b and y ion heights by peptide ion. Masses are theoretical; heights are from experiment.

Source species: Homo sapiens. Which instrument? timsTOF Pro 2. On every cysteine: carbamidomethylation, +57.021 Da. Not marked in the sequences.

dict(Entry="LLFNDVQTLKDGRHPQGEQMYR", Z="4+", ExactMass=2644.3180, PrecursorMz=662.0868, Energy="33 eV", productMz=[504.732, 573.261, 597.281, 679.823, 737.336, 783.345, 801.384, 819.442, 857.926, 908.450, 972.479, 1008.457, 1022.013, 1079.526, 1136.548], I=[84, 27, 14, 32, 73, 62, 62, 65, 100, 16, 31, 13, 31, 57, 27], ion=["y8++", "y9++", "y4", "y11++", "y12++", "y6", "y13++", "b14++", "y14++", "y15++", "y16++", "y8", "y17++", "y18++", "y19++"])

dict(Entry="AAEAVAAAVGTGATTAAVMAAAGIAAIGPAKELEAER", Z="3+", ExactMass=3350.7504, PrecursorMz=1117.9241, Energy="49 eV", productMz=[272.124, 343.161, 442.230, 513.267, 584.304, 617.325, 655.341, 754.409, 762.923, 811.431, 969.500, 984.533, 1020.051, 1040.537, 1055.570, 1099.574, 1156.618, 1220.647, 1271.171, 1299.681, 1303.702, 1313.670, 1349.216, 1354.733, 1384.707, 1384.734, 1420.253, 1455.771, 1524.838], I=[100, 23, 21, 42, 89, 44, 40, 23, 19, 18, 35, 42, 98, 35, 19, 40, 18, 84, 19, 88, 19, 42, 65, 39, 70, 74, 40, 23, 19], ion=["b3", "b4", "b5", "b6", "b7", "y5", "b8", "b9", "y15++", "b10", "b12", "y20++", "y21++", "b13", "y22++", "y10", "y24++", "y26++", "y27++", "y28++", "b31++", "b16", "y29++", "y13", "b17", "y30++", "y31++", "y32++", "y15"])

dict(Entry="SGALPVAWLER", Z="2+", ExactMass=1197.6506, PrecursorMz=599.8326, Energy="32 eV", productMz=[216.098, 329.182, 417.246, 426.235, 525.303, 596.340, 603.325, 674.362, 773.430, 782.420, 870.483, 983.567, 1054.604], I=[26, 15, 35, 28, 6, 15, 16, 16, 44, 16, 100, 17, 7], ion=["b3", "b4", "y3", "b5", "b6", "b7", "y4", "y5", "y6", "b8", "y7", "y8", "y9"])

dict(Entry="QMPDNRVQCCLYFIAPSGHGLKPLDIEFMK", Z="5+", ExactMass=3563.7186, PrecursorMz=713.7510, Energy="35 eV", productMz=[260.106, 425.222, 496.760, 554.264, 560.807, 565.247, 586.229, 645.263, 667.348, 701.805, 714.389, 742.900, 782.375, 783.337, 834.943, 870.461, 927.003, 992.512, 1000.537, 1082.069, 1120.607, 1290.713, 1484.793, 1571.825, 1668.878], I=[71, 42, 48, 19, 35, 61, 16, 18, 16, 68, 100, 42, 61, 74, 79, 40, 81, 55, 65, 77, 18, 39, 18, 87, 84], ion=["b2", "y3", "y8++", "y4", "y9++", "b9++", "b5", "b10++", "y5", "b11++", "y12++", "y13++", "y6", "b12++", "y15++", "y16++", "y17++", "y8", "y18++", "y19++", "y9", "y11", "y13", "y14", "y15"])

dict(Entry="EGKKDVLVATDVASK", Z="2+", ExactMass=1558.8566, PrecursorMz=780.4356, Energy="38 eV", productMz=[305.182, 315.166, 519.277, 657.357, 691.362, 790.430, 869.509, 903.515, 1002.583, 1117.610, 1156.621, 1255.689, 1373.800], I=[84, 38, 70, 17, 19, 19, 38, 34, 16, 16, 33, 19, 100], ion=["y3", "b3", "y5", "b6", "y7", "y8", "b8", "y9", "y10", "y11", "b11", "b12", "y13"])

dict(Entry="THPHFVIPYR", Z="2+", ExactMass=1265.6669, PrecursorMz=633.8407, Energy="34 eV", productMz=[239.114, 336.167, 338.182, 435.235, 548.319, 647.388, 794.456, 931.515, 1028.568], I=[100, 17, 18, 75, 32, 36, 52, 20, 92], ion=["b2", "b3", "y2", "y3", "y4", "y5", "y6", "y7", "y8"])

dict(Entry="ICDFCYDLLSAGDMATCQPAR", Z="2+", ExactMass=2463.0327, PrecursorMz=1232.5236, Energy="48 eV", productMz=[343.209, 536.217, 631.298, 732.346, 934.423, 974.338, 1049.450, 1087.422, 1106.472, 1177.509, 1264.541, 1287.538, 1377.625, 1490.709], I=[100, 47, 25, 25, 17, 30, 47, 28, 66, 15, 45, 13, 13, 13], ion=["y3", "b4", "y5", "y6", "y8", "b7", "y9", "b8", "y10", "y11", "y12", "b10", "y13", "y14"])

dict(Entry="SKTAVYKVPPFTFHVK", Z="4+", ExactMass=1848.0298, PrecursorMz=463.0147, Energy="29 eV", productMz=[383.240, 438.242, 439.261, 487.287, 487.787, 530.309, 536.313, 631.356, 650.351, 778.425, 778.446, 875.477], I=[98, 45, 42, 21, 98, 94, 21, 51, 100, 23, 49, 49], ion=["y3", "y7++", "b8++", "b5", "b9++", "y4", "b10++", "y5", "b6", "y6", "b7", "y7"])

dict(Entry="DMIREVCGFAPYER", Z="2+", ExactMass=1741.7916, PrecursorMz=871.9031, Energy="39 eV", productMz=[516.260, 564.278, 635.315, 744.371, 904.402, 999.435, 1098.504, 1108.491, 1179.529, 1568.687], I=[98, 48, 100, 57, 100, 93, 86, 55, 57, 84], ion=["b4", "y4", "y5", "b6", "b7", "y8", "y9", "b9", "b10", "b13"])

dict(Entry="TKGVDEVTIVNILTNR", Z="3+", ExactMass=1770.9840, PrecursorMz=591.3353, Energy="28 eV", productMz=[230.150, 252.150, 289.162, 365.193, 386.240, 390.210, 415.716, 472.258, 501.267, 503.294, 521.793, 578.814, 616.378, 630.309, 635.356, 729.378, 730.421, 829.489, 830.425, 942.573, 943.509, 1042.578, 1043.621, 1156.621, 1269.705], I=[19, 8, 11, 17, 10, 55, 14, 11, 3, 100, 21, 7, 53, 22, 23, 28, 84, 39, 43, 3, 56, 23, 18, 18, 11], ion=["b2", "y4++", "y2", "b7++", "b4", "y3", "b8++", "b9++", "b5", "y4", "b10++", "b11++", "y5", "b6", "b12++", "b7", "y6", "y7", "b8", "y8", "b9", "b10", "y9", "b11", "b12"])

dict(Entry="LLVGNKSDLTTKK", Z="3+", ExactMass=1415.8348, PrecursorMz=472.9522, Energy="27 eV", productMz=[227.175, 275.208, 460.774, 477.303, 546.306, 590.387, 595.841, 652.383, 705.414, 792.446, 1091.605], I=[13, 47, 9, 49, 48, 70, 100, 37, 31, 36, 40], ion=["b2", "y2", "y8++", "y4", "y10++", "y5", "y11++", "y12++", "y6", "y7", "y10"])

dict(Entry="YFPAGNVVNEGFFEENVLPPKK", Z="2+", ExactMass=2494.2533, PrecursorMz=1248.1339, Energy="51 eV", productMz=[311.139, 372.261, 469.313, 962.473, 1200.662, 1404.752], I=[16, 100, 93, 19, 16, 46], ion=["b2", "y3", "y4", "b9", "y10", "y12"])